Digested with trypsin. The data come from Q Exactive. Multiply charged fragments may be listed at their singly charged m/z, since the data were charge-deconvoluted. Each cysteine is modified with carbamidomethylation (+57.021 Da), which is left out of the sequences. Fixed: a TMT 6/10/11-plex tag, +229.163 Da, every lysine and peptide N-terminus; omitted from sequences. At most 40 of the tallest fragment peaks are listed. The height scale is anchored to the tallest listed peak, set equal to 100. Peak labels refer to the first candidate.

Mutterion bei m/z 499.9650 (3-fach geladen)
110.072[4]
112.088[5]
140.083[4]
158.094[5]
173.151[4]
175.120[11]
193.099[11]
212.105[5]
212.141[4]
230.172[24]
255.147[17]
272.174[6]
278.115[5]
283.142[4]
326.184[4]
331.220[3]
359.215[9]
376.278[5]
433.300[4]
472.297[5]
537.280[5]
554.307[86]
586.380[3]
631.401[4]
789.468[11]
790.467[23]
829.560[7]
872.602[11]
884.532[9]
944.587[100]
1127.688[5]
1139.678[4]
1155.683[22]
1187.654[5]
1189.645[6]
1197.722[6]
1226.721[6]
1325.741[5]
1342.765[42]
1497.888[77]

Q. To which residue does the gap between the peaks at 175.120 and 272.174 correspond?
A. The gap equals 97.054 and corresponds to proline (P), which has a residue mass of 97.053.

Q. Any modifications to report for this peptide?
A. No, none.

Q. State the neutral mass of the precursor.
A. Applying (m/z − 1.00728) × 3 yields 1496.873 Da.

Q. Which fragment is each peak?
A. imm R-NH3 (112.088), y1-NH3 (158.094), y1 (175.120), PN internal (212.105), intact tag (230.172), y2-NH3 (255.147), y2 (272.174), PNA internal (283.142), y3-NH3 (326.184), a1 (331.220), b1 (359.215), b2 (472.297), y5-NH3 (537.280), y5 (554.307), IKD internal (586.380), b3 (829.560), b4 (944.587), a6 (1127.688), y8 (1139.678), b6 (1155.683), b7 (1226.721), precursor (1497.888)

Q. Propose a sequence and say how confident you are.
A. EIKDPNAPR
P(correct): 0.99

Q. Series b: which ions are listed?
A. b1, b2, b3, b4, b6 and b7.

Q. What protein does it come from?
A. Cytochrome c5 family protein (H16_A3614, Q0K5Q0), residues 71 to 79.

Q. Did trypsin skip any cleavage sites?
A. Count: 1. Location: after K3.